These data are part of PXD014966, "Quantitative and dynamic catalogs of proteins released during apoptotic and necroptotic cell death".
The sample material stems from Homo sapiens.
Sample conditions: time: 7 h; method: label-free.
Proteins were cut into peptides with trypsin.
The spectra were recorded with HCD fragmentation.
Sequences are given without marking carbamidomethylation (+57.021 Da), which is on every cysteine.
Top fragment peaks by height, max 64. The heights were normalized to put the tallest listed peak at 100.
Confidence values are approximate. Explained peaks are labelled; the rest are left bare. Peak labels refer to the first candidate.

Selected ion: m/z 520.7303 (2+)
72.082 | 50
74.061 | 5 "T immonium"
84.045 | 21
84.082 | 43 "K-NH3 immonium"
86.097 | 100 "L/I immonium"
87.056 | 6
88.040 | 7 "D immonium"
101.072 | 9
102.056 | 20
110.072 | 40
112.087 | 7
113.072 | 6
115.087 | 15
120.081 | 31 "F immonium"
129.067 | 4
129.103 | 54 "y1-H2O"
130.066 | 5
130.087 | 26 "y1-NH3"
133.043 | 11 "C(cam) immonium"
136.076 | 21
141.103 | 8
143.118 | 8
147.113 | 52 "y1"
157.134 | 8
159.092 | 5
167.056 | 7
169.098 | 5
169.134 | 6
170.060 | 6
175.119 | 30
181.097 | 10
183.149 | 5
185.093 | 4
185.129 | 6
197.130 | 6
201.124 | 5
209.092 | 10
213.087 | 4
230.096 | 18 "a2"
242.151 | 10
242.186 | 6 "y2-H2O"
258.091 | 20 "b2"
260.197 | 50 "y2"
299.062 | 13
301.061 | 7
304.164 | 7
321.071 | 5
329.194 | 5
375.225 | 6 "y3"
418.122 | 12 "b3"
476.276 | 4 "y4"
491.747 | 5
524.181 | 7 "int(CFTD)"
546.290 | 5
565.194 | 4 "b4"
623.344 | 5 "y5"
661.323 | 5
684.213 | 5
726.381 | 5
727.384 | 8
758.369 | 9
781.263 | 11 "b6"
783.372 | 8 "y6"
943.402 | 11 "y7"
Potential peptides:
#1 PCCFTDLK: confident, 99%
Modified residues: only the fixed ones; Calculated mass: 1039.4467 Da; Matched intensity: 53%; Bond coverage: 7 of 7; Protein match: N-alpha-acetyltransferase 25, NatB auxiliary subunit (NAA25, Q14CX7); Position in protein: 363-370; Protein's organism: Homo sapiens; Residues whose order the peaks leave open: none